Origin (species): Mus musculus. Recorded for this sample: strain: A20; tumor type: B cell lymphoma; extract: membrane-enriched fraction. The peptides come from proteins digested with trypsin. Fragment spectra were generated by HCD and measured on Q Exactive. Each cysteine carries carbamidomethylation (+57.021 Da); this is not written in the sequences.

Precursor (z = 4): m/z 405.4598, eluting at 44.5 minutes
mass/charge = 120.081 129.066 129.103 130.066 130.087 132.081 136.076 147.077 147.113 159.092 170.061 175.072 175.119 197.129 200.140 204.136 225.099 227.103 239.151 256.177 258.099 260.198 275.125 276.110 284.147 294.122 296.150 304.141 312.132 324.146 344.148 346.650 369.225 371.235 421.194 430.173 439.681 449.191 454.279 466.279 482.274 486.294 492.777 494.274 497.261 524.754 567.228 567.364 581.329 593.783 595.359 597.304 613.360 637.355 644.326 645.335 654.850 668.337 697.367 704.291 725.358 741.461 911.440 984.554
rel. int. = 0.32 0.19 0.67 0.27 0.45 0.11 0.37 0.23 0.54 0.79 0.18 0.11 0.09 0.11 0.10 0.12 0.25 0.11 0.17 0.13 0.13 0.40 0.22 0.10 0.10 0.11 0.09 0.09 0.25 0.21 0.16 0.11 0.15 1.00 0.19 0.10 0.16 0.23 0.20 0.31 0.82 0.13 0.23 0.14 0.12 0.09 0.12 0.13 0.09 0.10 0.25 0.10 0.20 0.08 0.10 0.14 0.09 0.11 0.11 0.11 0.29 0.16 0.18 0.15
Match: SSHHWGADVRPELK, 0.99
PTMs: none; Formula: C71H107N23O21; Precursor mass error: +5.5 ppm; Backbone bonds with an ion: 9 of 13; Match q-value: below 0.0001; Protein match: Stearoyl-CoA desaturase 2 (Scd2, P13011); Residues: 37-50; Observed mass: 1617.810 Da
Fragment ions: y1-H2O at 129.103 | y1-NH3 at 130.087 | a2 at 147.077 | y1 at 147.113 | imm. W at 159.092 | b2 at 175.072 | b4++ at 225.099 | y2 at 260.198 | b3-H2O at 294.122 | b3 at 312.132 | b6++ at 346.650 | y6++ at 371.235 | a4 at 421.194 | WGAD internal at 430.173 | b8++ at 439.681 | b4 at 449.191 | VRPE internal at 482.274 | y4 at 486.294 | y9++ at 492.777 | y6 at 741.461 | y9 at 984.554